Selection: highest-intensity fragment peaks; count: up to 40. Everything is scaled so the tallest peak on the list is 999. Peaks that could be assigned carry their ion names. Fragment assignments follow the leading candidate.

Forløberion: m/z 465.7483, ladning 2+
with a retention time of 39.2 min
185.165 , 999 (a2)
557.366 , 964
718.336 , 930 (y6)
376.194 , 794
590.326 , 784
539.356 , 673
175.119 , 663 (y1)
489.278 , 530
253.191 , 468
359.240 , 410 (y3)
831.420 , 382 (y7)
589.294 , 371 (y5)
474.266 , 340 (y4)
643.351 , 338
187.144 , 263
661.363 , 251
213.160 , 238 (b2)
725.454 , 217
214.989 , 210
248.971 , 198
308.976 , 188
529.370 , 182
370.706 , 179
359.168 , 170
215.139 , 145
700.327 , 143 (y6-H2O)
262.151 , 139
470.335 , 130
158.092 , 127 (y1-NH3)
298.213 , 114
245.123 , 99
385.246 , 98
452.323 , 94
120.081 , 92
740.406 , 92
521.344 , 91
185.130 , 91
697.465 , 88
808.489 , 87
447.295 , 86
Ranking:
- VLEDDLAR, 0.99
PTMs: none
Monoisotopic mass: 929.4818 Da
Mass error: +0.3 ppm
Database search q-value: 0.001
Measured neutral mass: 929.482 Da
Residues the ladder does not order: L6-A7

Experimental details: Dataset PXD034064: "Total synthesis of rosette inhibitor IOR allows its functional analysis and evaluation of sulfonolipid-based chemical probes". The digestion used trypsin.